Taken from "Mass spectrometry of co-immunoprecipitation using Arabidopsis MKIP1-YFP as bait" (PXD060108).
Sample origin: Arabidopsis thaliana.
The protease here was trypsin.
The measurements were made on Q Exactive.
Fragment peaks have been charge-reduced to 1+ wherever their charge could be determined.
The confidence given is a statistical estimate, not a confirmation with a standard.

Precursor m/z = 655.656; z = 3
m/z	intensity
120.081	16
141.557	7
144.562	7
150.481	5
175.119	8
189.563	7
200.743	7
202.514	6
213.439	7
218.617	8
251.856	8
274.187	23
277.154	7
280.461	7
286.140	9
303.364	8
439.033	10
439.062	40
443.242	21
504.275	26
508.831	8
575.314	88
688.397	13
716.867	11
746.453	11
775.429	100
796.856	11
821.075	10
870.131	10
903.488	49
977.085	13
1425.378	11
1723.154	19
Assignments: 775.429: y7; 575.314: y5; 903.488: y8; 504.275: y4; 274.187: y2; 443.242: y8-H2O++; 120.081: imm(F); 688.397: y6; 286.140: b3; 175.119: y1
Best candidate: ADVETQGDFVQSLATEVR
Probability correct: 0.90
Molecular formula: C83H133N23O32
Matched intensity: 60%
Backbone bonds with an ion: 8 of 17
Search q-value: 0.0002
Neutral mass: 1963.946 Da